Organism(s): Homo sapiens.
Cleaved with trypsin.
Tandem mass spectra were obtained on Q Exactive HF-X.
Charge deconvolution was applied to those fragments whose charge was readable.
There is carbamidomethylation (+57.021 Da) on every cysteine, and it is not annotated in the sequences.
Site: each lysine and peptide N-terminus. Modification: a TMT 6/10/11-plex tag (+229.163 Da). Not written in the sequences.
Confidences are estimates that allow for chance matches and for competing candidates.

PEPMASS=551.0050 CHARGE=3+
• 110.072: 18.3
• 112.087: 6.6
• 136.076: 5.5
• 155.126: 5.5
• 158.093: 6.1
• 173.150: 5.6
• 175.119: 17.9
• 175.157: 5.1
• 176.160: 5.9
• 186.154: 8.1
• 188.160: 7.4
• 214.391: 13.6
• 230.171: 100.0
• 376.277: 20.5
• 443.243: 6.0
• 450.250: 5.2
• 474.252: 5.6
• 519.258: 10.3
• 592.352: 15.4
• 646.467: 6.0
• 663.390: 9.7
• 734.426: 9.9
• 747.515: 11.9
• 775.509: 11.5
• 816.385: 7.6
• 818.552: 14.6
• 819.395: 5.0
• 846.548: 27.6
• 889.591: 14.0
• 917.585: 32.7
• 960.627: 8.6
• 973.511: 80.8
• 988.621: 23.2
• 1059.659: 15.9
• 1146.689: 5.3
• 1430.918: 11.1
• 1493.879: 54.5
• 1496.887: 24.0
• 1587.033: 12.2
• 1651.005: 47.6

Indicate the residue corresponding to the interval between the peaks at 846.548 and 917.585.
Here the gap is 71.037, a match for alanine (A) with its residue mass of 71.037.

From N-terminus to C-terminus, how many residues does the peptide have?
The peptide is 10 residues long.

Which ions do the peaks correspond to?
376.277,y1+ +K
592.352,y3+ +SE
663.390,y4+ +A
734.426,y5+ +A
775.509,b3+ +SKT
846.548,b4+ +A
917.585,b5+ +A
988.621,b6+ +A
1059.659,b7+ +A
1146.689,b8+ +S
646.467,a2+
747.515,a3+
818.552,a4+
889.591,a5+
960.627,a6+
1651.005,p+
230.171,cleaved tag

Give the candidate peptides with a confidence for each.
SKTAAAASEK
Confidence: 99%

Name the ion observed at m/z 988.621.
What appears at m/z 988.621 is b6+, namely the first 6 residues (SKTAAA), charge 1+.

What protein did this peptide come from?
Leydig cell tumor 10 kDa protein homolog (C19orf53, Q9UNZ5), residues 16 to 25.

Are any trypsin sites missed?
1, on the C-terminal side of K2.